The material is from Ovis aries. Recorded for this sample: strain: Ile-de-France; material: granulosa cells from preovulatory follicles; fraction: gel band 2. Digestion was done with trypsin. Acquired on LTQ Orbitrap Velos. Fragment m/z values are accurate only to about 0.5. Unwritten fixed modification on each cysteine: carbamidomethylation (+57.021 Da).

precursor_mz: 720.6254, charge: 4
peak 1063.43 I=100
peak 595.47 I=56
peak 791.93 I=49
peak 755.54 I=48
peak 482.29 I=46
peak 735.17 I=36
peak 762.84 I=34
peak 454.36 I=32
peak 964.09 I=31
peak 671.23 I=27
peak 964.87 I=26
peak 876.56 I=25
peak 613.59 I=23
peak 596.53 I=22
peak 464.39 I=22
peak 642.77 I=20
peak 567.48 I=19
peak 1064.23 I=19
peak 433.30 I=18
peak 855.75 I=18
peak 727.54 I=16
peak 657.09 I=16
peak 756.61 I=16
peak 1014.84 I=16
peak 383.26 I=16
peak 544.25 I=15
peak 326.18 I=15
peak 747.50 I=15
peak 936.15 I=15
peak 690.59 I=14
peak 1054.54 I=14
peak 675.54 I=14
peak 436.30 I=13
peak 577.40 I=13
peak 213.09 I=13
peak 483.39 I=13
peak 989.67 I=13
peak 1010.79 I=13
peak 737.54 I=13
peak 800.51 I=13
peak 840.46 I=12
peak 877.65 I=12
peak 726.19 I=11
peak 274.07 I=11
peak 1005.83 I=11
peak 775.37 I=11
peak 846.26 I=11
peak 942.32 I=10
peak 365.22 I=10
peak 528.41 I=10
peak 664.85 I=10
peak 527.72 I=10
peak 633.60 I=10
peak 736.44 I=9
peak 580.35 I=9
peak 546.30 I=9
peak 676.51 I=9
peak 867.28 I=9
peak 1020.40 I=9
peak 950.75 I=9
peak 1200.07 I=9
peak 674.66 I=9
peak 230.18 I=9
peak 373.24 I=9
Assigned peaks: 1063.43 -> y18 2+, 595.47 -> b6, 791.93 -> y13 2+, 755.54 -> b7, 482.29 -> b5, 735.17 -> y12 2+, 762.84 -> y19 3+, 454.36 -> a5, 964.09 -> y16 2+, 613.59 -> y10 2+, 596.53 -> b6 13C, 464.39 -> b5-H2O, 855.75 -> y14 2+, 756.61 -> b7 13C, 1014.84 -> y17 2+, 383.26 -> b4, 326.18 -> b3, 577.40 -> b6-H2O, 213.09 -> b2, 483.39 -> b5 13C, 800.51 -> y20 3+, 274.07 -> y2, 365.22 -> b4-H2O, 1200.07 -> y20 2+
Peptide: PDLGVLCPTGCQLQDTLVKQERPVR (near certain)
Calculated monoisotopic mass: 2878.4793 Da | Precursor mass error: -2.4 ppm | Backbone bonds with an ion: 13 of 24 | Neutral mass: 2878.472 Da | Specificity: one end was not made by the enzyme | Residues whose order the peaks leave open: P1-D2, G10-C11, Q14-D15, T16-P23, V24-R25